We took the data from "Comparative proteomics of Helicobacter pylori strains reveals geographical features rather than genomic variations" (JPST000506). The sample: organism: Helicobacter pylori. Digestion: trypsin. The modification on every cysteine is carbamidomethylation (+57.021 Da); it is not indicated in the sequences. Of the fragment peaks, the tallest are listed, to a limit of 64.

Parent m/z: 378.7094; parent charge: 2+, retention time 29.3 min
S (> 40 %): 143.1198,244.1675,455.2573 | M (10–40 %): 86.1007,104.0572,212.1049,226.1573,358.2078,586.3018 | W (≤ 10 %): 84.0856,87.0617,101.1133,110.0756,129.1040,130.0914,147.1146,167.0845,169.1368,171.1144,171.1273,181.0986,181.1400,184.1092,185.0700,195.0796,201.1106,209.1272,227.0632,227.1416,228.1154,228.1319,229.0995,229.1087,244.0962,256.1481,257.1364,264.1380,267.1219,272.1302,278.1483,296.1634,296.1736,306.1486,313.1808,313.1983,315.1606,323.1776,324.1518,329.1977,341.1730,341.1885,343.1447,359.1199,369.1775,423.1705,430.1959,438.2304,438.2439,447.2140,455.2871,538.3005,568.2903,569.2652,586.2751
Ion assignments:
147.11 y1 +K
244.17 y2 +P
358.21 y3 +N
455.26 y4 +P
228.13 y4(2+)
586.30 y5 +M
171.11 b2 +GL
129.10 y1-H2O
226.16 y2-H2O
227.14 y2-NH3
341.19 y3-NH3
438.23 y4-NH3
569.27 y5-NH3
143.12 a2
184.11 internal-PN-CO
212.10 internal-PN
229.10 internal-MP
343.14 internal-MPN
Call: GLMPNPK
Match confidence: 0.99
PTMs: none; Error: +5.6 ppm; Explained intensity: 64%; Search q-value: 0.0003; Source protein: Large ribosomal subunit protein uL1 (rplA, P56029); Protein positions: 136-142; Organism: Helicobacter pylori; Precursor neutral mass: 755.404 Da; Stretches of unproven order: G1-L2